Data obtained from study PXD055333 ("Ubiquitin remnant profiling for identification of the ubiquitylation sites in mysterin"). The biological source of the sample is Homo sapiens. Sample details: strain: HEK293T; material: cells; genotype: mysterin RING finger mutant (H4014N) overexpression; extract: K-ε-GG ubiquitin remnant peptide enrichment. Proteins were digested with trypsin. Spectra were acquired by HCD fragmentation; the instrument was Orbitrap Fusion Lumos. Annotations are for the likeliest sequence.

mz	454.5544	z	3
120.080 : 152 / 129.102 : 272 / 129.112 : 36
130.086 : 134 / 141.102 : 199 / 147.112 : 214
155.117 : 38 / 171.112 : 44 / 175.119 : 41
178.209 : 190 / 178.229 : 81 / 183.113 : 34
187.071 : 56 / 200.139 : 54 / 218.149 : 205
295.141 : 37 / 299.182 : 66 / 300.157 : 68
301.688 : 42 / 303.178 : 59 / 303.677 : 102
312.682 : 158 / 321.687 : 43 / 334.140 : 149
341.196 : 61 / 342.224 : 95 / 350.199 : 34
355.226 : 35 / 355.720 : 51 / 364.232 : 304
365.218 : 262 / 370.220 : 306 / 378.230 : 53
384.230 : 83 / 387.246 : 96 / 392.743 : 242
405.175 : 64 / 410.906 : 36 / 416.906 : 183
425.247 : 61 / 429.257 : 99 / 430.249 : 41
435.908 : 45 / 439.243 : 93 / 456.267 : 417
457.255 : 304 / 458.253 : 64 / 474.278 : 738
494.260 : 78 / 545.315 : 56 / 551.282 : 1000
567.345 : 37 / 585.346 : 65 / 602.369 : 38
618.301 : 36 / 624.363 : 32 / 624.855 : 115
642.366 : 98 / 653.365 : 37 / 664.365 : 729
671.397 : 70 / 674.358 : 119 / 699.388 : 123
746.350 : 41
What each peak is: 175.119 y1, 303.178 y2, 545.315 y3, 674.358 y4, 458.253 y7 2+, 187.071 b2, 129.112 Imm-R
Sequence: EGMEAAVEK(+114.04)QR 0.90
Modified residues: a diglycine remnant of ubiquitin on K9; Chemical formula: C54H92N18O21S; Precursor error: +0.6 ppm; Backbone bonds with an ion: 6 of 10; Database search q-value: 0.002; Source protein: 5'-3' exoribonuclease 2 (XRN2, Q9H0D6); Position in protein: 124-134; Observed mass: 1360.641 Da; Order taken from the database: E1-G2, M3-E4, A5-V7